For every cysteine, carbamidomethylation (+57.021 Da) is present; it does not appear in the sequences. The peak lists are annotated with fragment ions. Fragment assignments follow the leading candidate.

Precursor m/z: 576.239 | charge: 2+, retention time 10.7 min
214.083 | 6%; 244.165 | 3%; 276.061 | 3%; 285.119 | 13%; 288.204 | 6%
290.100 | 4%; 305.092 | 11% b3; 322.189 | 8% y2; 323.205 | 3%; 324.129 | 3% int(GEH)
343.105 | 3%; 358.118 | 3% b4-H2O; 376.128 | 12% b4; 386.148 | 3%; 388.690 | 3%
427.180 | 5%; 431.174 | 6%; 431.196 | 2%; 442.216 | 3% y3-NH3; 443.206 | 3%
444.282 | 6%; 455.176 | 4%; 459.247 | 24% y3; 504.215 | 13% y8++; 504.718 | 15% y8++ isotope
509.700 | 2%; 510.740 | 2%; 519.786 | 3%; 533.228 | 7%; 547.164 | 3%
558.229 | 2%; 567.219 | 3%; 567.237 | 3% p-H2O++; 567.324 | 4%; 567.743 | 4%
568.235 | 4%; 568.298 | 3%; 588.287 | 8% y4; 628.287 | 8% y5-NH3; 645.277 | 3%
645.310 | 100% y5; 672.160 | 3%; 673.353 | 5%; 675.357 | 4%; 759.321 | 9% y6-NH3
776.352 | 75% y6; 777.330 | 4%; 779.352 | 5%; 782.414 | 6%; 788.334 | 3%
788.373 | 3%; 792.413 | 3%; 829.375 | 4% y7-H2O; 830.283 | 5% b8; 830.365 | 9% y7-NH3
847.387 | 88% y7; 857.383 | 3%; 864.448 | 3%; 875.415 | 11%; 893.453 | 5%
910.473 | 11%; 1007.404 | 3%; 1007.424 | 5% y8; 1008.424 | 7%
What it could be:
1. SGCAMGEHFR, near certain
Mods: only the fixed ones
Chemical formula: C46H70N16O15S2
Calculated monoisotopic mass: 1150.4648 Da
Backbone bonds with an ion: 7 of 9
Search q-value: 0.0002
Neutral mass: 1150.463 Da
Specificity: one end was not made by the enzyme
Order not shown by the fragments: S1-G2, F9-R10

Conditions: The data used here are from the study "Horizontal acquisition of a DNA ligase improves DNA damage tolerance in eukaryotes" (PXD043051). Taxon: Adineta vaga. Conditions of this sample: material: whole animal soluble protein extract. The protein sample was treated with trypsin for digestion. The instrument used was timsTOF Pro.